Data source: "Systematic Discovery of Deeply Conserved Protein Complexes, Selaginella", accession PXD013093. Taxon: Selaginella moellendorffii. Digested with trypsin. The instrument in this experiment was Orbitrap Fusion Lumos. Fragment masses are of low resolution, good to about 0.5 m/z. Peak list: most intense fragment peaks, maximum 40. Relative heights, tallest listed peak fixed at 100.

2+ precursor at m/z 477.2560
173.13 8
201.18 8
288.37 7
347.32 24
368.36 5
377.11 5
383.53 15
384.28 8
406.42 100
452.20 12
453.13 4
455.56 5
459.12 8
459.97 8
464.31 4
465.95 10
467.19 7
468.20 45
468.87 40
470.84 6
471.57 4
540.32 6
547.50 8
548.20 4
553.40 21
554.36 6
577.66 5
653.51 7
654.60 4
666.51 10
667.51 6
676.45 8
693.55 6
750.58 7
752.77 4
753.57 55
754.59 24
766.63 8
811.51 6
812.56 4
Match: SLSITYNR
Conf.: 98%
Mods: none
Theoretical neutral mass: 952.4978 Da
Error: -0.4 ppm
Intensity explained: 40%
Protein match: F-ATPase gamma subunit (SELMODRAFT_73428, D8QQG6)
Location: 344-351
Observed mass: 952.497 Da
Order taken from the database: S1-L2, Y6-R8
Interpreted peaks:
y3	452.20
y4	553.40
y5	666.51
y6	753.57
b2	201.18
b3	288.37
b4-H2O	383.53
a2	173.13
p-H2O^2	468.20
y3 M+1	453.13
y4 M+1	554.36
y6 M+1	754.59